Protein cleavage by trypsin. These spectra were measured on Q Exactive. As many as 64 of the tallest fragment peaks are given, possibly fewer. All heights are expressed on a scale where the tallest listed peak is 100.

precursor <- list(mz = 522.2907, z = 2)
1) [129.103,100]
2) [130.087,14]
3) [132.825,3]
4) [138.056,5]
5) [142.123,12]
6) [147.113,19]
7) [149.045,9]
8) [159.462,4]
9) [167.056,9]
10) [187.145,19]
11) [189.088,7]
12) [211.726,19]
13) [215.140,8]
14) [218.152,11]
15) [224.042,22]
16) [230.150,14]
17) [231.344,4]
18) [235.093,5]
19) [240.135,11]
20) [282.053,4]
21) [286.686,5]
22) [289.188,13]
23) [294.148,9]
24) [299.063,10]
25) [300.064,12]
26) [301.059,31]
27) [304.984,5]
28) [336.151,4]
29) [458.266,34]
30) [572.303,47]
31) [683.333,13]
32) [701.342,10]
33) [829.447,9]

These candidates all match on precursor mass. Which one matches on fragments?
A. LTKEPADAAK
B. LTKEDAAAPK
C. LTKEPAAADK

Result: A, LTKEPADAAK. Ion matches (b and y): 7 for A, 5 for B and 5 for C.

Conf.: 99%
Explained peaks:
mz,ion
147.113,y1
218.152,y2
289.188,y3
572.303,y6
701.342,y7
829.447,y8
215.140,b2
129.103,y1-H2O
130.087,y1-NH3
683.333,y7-H2O
187.145,a2